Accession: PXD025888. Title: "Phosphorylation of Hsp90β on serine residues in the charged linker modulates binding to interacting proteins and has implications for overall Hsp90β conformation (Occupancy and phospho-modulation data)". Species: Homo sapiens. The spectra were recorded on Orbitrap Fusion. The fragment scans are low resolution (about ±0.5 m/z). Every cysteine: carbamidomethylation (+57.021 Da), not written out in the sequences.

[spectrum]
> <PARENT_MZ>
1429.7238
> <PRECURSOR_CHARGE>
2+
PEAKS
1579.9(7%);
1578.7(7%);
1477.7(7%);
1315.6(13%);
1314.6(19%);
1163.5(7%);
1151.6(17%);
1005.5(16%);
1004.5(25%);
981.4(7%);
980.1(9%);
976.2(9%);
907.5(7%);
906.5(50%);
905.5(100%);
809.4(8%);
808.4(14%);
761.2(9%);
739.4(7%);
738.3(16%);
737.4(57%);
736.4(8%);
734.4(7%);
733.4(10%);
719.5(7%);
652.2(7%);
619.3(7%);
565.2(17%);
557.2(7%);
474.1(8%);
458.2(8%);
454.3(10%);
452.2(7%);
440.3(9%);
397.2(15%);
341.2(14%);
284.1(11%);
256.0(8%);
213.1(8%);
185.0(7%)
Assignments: {"185.0": "a2", "213.1": "b2", "341.2": "y3", "440.3": "b5-H2O", "454.3": "y4", "458.2": "b5", "719.5": "y6-H2O", "733.4": "a8", "737.4": "y6", "738.3": "y6 13C", "761.2": "b8", "808.4": "y7", "809.4": "y7 13C", "905.5": "y8", "906.5": "y8 13C", "1004.5": "y9", "1005.5": "y9 13C", "1151.6": "y10", "1314.6": "y11", "1315.6": "y11 13C", "1477.7": "y12", "1578.7": "y13"}
Potential peptides:
- IVSSASTDLQDYTYYFVPAPWLSVK(+8) [0.99]
Formula: C129[13C]6H196N26[15N]2O40; Calculated mass: 2857.4306 Da; Mass error: +0.9 ppm; Bond coverage: 13 of 24; Organism: Homo sapiens